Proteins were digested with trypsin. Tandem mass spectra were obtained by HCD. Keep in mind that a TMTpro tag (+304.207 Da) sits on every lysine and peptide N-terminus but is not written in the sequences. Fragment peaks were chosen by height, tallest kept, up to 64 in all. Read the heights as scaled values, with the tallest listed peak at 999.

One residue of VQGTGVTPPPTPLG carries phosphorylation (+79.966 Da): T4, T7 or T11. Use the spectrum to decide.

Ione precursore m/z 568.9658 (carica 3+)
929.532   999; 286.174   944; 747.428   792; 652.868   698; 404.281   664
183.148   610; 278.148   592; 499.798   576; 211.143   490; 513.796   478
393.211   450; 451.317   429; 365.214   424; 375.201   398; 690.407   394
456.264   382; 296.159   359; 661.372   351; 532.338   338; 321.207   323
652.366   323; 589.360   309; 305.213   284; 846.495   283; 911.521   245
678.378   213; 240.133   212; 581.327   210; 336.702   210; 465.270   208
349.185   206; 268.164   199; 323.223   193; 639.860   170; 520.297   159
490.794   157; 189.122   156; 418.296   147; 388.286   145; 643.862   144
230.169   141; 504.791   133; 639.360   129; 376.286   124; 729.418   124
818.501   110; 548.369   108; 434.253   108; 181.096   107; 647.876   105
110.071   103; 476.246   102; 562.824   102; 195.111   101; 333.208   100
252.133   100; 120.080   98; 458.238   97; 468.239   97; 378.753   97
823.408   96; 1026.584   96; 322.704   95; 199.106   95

site: T7 | peptide: VQGTGVT[Phospho]PPPTPLG. Modification at T7 explains b4 at 690.407, b5 at 747.428 and b6 at 846.495; modification at T4 does not. Ion(s) y6 at 581.327 and y7 at 678.378: match for T7, no match for T11.

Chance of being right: 0.99
Marked peaks: 189.122 y2 | 268.164 y3-18 | 278.148 internal-PPT-18 | 286.174 y3 | 296.159 internal-PPT | 305.213 tag ion | 376.286 a1 | 393.211 internal-PPPT | 404.281 b1 | 532.338 b2 | 581.327 y6 | 589.360 b3 | 678.378 y7 | 690.407 b4 | 729.418 b5-18 | 747.428 b5 | 818.501 a6 | 846.495 b6 | 929.532 b7-98 | 1026.584 b8-98